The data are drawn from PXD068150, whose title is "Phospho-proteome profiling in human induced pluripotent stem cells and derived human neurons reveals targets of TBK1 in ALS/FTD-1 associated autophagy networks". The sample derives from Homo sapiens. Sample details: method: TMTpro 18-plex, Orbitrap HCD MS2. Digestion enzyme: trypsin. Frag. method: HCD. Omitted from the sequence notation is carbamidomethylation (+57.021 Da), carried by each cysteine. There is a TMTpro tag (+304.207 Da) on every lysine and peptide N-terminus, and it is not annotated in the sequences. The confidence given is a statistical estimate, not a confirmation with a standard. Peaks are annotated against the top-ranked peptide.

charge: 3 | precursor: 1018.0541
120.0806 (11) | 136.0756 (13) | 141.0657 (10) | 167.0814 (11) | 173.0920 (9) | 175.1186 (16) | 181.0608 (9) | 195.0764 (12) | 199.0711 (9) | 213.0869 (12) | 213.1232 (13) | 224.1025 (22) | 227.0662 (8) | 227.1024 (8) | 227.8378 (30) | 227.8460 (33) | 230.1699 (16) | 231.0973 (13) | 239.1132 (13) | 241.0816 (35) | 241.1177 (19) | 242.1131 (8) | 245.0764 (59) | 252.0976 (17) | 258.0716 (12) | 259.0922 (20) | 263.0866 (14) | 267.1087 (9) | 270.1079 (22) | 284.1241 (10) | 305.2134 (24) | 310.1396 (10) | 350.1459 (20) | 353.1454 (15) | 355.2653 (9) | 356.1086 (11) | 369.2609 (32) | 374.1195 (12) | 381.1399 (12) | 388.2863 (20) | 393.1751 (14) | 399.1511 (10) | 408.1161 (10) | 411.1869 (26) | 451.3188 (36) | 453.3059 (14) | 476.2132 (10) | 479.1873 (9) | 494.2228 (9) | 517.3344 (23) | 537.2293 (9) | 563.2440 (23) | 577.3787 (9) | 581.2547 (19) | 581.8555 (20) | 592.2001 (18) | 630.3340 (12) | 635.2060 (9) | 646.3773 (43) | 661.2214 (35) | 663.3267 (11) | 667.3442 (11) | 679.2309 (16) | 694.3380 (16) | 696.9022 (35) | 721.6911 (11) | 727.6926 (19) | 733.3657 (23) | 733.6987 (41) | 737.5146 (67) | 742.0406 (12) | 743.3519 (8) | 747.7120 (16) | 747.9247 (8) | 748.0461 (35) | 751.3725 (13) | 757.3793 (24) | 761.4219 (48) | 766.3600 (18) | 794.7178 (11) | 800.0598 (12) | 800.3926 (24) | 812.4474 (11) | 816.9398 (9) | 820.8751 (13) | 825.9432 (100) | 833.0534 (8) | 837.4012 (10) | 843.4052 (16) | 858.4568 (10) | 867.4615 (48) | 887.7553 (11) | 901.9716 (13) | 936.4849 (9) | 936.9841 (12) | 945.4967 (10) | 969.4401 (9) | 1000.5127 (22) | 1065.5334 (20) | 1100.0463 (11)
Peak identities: 263.0866 (y2), 737.5146 (b1), 369.2609 (b1^2+), 453.3059 (b3^2+), 517.3344 (b4^2+), 581.8555 (b5^2+), 646.3773 (b6^2+), 696.9022 (b7^2+), 761.4219 (b8^2+), 825.9432 (b9^2+), 245.0764 (y2-H2O), 374.1195 (y3-H2O), 816.9398 (b9-H2O^2+), 867.4615 (b10-H3PO4^2+), 305.2134 (intact tag)
Peptide candidates:
  KPAQEETEET(+79.97)S(+79.97)S(+79.97)QES(+79.97)AEED - 0.95
Calculated monoisotopic mass: 3051.1458 Da | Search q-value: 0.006 | Order taken from the database: P2-A3, T10-E17, E18-D19